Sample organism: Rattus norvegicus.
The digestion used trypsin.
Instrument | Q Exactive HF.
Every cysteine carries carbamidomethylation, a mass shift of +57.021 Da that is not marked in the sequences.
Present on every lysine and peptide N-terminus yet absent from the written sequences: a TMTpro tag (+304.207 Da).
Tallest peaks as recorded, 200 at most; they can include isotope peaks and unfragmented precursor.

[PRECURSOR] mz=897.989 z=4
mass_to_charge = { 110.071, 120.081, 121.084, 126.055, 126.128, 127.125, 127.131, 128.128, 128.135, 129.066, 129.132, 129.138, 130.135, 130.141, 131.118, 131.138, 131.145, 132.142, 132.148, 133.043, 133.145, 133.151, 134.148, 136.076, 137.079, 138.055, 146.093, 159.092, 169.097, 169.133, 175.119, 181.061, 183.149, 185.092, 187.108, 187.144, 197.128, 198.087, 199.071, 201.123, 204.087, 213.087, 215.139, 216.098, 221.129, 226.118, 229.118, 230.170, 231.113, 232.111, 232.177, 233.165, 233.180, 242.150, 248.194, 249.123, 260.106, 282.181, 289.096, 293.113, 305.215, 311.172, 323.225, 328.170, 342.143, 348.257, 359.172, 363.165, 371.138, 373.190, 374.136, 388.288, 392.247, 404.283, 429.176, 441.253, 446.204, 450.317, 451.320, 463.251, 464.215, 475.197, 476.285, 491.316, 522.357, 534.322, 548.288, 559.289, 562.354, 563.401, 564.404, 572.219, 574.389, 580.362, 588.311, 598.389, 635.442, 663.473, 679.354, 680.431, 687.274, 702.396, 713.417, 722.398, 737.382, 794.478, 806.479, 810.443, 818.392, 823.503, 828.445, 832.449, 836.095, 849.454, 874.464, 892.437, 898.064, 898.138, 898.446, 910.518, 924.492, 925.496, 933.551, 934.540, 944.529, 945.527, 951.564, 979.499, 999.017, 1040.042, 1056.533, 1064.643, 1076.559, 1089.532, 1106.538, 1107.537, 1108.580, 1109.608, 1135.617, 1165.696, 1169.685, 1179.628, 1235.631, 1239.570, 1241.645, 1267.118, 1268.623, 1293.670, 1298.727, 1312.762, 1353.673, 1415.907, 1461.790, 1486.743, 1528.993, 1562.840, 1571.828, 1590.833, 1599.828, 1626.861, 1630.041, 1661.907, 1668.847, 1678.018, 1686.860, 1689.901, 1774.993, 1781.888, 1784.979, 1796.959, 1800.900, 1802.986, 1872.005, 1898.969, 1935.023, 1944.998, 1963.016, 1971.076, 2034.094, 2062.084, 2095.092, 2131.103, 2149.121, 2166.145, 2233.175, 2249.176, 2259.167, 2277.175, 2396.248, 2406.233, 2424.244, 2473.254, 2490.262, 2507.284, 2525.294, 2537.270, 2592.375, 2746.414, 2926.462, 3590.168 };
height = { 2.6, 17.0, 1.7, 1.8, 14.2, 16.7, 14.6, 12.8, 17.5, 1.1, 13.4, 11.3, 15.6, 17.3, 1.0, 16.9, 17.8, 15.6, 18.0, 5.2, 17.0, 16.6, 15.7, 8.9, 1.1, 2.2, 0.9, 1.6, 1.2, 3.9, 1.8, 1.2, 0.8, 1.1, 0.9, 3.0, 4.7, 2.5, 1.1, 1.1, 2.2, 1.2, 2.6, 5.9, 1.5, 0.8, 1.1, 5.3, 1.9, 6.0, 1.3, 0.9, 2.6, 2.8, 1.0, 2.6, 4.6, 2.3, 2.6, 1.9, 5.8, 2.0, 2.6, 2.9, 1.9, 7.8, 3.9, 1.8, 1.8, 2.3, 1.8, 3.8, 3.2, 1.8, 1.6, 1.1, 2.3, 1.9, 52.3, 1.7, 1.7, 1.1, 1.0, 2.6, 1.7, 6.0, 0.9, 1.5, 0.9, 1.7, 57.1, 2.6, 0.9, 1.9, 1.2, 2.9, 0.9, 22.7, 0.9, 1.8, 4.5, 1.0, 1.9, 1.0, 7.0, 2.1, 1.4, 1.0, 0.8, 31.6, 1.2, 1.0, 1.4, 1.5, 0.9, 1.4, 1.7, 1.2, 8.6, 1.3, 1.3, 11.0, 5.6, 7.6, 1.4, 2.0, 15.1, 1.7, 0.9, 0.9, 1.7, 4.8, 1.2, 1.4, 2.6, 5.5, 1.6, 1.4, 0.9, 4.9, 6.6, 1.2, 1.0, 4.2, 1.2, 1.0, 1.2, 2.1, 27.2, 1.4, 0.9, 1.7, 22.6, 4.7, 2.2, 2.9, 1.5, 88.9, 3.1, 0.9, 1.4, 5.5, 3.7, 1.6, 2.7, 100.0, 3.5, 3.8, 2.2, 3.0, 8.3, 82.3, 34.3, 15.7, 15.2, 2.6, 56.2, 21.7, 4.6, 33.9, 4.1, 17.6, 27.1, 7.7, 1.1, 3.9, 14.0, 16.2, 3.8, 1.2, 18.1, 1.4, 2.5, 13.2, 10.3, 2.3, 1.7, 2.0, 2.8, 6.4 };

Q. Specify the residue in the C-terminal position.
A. Lysine (K).

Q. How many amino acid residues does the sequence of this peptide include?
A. It has 22 residues.

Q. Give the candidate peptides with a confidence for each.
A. SVMDKEYEVLCVSQFTLQCVLK (0.99)

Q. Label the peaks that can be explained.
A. 451.32 y1 | 564.40 y2 | 663.47 y3 | 823.50 y4 | 951.56 y5 | 476.29 y5^2 | 1064.64 y6 | 1165.70 y7 | 1312.76 y8 | 392.25 b1 | 491.32 b2 | 737.38 b4 | 1169.69 b5 | 1298.73 b6 | 1461.79 b7 | 1590.83 b8 | 1689.90 b9 | 1802.99 b10 | 1963.02 b11 | 2062.08 b12 | 2149.12 b13 | 2277.18 b14 | 2424.24 b15 | 2525.29 b16 | 2926.46 b19 | 806.48 y4-17 | 934.54 y5-17 | 722.40 b7-18^2 | 1784.98 b10-18 | 1945.00 b11-18 | 2131.10 b13-18 | 2259.17 b14-18 | 2406.23 b15-18 | 2507.28 b16-18 | 1562.84 a8 | 1661.91 a9 | 1774.99 a10 | 1935.02 a11 | 2034.09 a12 | 2249.18 a14 | 2396.25 a15 | 169.10 internal VS-18 | 187.11 internal VS | 187.14 internal TL-28 | 197.13 internal TL-18 | 198.09 internal SQ-18 | 201.12 internal EV-28 | 215.14 internal TL | 216.10 internal SQ | 221.13 internal FT-28 | 229.12 internal EV | 231.11 internal FT-18 | 232.11 internal CV-28 | 242.15 internal LQ | 249.12 internal FT | 260.11 internal CV | 289.10 internal QC | 293.11 internal EY | 363.17 internal SQF | 373.19 internal VLC | 464.22 internal SQFT | 475.20 internal CVSQ | 562.35 internal KE | 120.08 imm(F) | 133.04 imm(C(cam)) | 136.08 imm(Y) | 305.22 whole tag | 126.13 tag reporter | 127.13 tag reporter | 127.13 tag reporter | 128.13 tag reporter | 128.14 tag reporter | 129.13 tag reporter | 129.14 tag reporter | 130.14 tag reporter | 130.14 tag reporter | 131.14 tag reporter | 131.15 tag reporter | 132.14 tag reporter | 132.15 tag reporter | 133.15 tag reporter | 133.15 tag reporter | 134.15 tag reporter | 121.08 imm(F) 13C | 137.08 imm(Y) 13C

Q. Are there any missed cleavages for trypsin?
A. 1 left uncut: after K5.

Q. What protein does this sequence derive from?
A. D-aminoacyl-tRNA deacylase (Dtd1, B0K014), residues 66 to 87; it is shared, with other genes numbering 1.